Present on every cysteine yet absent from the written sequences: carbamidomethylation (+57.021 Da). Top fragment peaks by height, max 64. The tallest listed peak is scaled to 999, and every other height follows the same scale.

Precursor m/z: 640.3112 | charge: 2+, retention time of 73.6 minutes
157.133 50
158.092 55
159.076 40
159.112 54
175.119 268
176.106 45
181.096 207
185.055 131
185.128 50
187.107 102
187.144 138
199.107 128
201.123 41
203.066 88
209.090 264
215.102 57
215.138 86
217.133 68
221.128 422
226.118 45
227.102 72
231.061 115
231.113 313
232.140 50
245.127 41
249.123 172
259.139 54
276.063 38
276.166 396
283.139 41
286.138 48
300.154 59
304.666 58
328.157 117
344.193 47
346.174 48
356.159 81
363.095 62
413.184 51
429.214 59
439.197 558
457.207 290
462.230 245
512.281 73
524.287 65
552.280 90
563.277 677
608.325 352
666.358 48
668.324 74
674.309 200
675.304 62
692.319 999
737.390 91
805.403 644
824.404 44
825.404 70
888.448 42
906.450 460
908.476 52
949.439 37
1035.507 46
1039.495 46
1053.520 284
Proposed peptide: EPFTLETGETR (0.99)
Modified residues: none
Calculated monoisotopic mass: 1278.6092 Da
Precursor error: -1.1 ppm
Intensity explained: 67%
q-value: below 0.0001
Species: Ruegeria pomeroyi
Residues the ladder does not order: E1-P2, G8-E9
Peaks accounted for: 175.12: y1 | 276.17: y2 | 462.23: y4 | 563.28: y5 | 692.32: y6 | 805.40: y7 | 906.45: y8 | 1053.52: y9 | 227.10: b2 | 158.09: y1-NH3 | 259.14: y2-NH3 | 674.31: y6-H2O | 888.45: y8-H2O | 1035.51: y9-H2O | 209.09: b2-H2O | 356.16: b3-H2O | 457.21: b4-H2O | 199.11: a2 | 346.17: a3 | 159.08: internal-TG | 187.14: internal-TL-CO | 215.14: internal-TL | 217.13: internal-PF-CO | 221.13: internal-FT-CO | 231.11: internal-FT-H2O | 245.13: internal-PF | 249.12: internal-FT

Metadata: Species in the dataset: Alteromonas macleodii and Ruegeria pomeroyi DSS-3. Conditions of this sample: strain: DSS-3; material: cells; medium: acetate. Peptides were generated by digestion with trypsin. Instrument used: Orbitrap Fusion.